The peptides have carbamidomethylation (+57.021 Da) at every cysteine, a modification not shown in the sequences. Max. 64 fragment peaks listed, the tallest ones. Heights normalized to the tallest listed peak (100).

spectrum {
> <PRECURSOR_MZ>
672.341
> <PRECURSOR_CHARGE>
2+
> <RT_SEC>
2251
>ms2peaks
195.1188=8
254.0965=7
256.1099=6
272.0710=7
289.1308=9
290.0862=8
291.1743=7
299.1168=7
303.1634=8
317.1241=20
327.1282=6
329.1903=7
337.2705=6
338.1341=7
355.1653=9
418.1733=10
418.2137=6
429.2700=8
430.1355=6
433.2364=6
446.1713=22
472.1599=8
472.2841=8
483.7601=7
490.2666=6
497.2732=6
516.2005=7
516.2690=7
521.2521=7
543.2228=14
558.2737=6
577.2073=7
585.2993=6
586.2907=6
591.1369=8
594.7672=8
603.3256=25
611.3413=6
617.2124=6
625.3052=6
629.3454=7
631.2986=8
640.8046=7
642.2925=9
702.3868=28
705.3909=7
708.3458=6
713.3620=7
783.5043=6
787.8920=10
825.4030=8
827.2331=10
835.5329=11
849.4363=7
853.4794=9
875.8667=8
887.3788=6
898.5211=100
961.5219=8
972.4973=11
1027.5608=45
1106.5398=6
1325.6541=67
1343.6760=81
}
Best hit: K[+27.9949]CEPVVMTVPR, probability 80%; else [+27.9949]-KCEPVVMTVPR, probability 10%
Same sequence; the site is what is uncertain.
Precursor neutral mass: 1342.667 Da
Fragment annotation under the best match:
- a2, 289.1308
- b2-H2O, 299.1168
- b2, 317.1241
- a3, 418.1733
- b3, 446.1713
- y4, 472.2841
- b4, 543.2228
- b10++, 585.2993
- y5-NH3, 586.2907
- y5, 603.3256
- b5, 642.2925
- y6, 702.3868
- y8, 898.5211
- y9, 1027.5608
- prec, 1343.6760

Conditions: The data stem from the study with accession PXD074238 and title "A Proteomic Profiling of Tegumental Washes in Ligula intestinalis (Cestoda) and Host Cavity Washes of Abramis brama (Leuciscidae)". Sample details: extract: PBS wash with protease inhibitors. For digestion, trypsin was used. The peptides were measured on timsTOF Pro.